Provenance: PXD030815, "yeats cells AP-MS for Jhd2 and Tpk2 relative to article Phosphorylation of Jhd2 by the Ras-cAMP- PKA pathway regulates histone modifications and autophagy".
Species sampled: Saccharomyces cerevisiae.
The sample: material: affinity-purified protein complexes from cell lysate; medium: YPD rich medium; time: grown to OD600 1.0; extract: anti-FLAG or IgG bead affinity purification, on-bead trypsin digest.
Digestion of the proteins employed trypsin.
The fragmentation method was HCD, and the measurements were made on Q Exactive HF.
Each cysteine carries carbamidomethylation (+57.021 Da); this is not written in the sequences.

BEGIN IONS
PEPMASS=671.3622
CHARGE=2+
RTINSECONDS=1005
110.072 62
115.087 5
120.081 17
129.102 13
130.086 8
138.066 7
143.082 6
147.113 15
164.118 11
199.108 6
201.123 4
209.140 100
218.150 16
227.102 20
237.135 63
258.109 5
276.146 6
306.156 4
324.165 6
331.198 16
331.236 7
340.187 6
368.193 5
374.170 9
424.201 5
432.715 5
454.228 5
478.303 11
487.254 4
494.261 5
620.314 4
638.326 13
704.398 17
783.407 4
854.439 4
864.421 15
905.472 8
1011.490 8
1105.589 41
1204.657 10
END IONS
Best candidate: HVSISNPEFLAK
Confidence: 99%
Alternative assignments: none found
Modified residues: none
Mass error: +0.7 ppm
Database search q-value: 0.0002
Termini: one end was not made by the enzyme
Peak identities: H immonium at 110.072, F immonium at 120.081, y1-H2O at 129.102, y1-NH3 at 130.086, y1 at 147.113, int. PE-CO at 199.108, y2-NH3 at 201.123, a2 at 209.140, y2 at 218.150, int. PE at 227.102, b2 at 237.135, b3-H2O at 306.156, b3 at 324.165, y3 at 331.236, b7++ at 368.193, int. PEF at 374.170, b8-NH3++ at 424.201, b8++ at 432.715, y4 at 478.303, int. PEFL at 487.254, b6-H2O at 620.314, b6 at 638.326, y6 at 704.398, b8 at 864.421, y8 at 905.472, b9 at 1011.490, y10 at 1105.589, y11 at 1204.657